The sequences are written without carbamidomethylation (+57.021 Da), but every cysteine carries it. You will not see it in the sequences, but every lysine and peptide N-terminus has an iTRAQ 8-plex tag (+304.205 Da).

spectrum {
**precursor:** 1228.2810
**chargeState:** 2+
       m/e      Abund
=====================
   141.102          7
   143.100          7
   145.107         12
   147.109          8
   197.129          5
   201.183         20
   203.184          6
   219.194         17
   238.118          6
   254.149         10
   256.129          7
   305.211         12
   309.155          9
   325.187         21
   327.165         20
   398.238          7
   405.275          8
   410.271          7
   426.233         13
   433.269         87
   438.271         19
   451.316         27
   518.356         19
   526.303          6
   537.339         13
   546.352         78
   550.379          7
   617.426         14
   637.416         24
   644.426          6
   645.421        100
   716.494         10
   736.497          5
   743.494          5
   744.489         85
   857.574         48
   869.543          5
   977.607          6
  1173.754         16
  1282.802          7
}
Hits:
* QLVVIPASAVPVGALVSVK - 0.99
Modified residues: only the fixed ones
Calculated mass: 2454.5399 Da
Error: +3.1 ppm
Share of listed intensity explained: 83%
Cleavages seen: 9 of 18
Neutral mass: 2454.547 Da
Identified fragments: b3 645.421 | b1 433.269 | b4 744.489 | b2 546.352 | b5 857.574 | y1 451.316 | y3 637.416 | int(PVGA) 325.187 | int(PASA) 327.165 | a2 518.356 | int(PVGAL) 438.271 | y9 1173.754 | a3 617.426 | int(PVGALV) 537.339 | int(PASAV) 426.233 | whole tag 305.211 | int(PVG) 254.149 | a4 716.494 | a1 405.275 | y2 550.379 | b10 1282.802 | int(PAS) 256.129 | int(PAS-H2O) 238.118 | int(VP) 197.129

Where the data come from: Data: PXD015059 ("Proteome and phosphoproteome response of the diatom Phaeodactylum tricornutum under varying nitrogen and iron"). The sample was sourced from Phaeodactylum tricornutum. Sample details: material: cells. Proteins were subjected to digestion with trypsin. Spectra from LTQ Orbitrap Velos.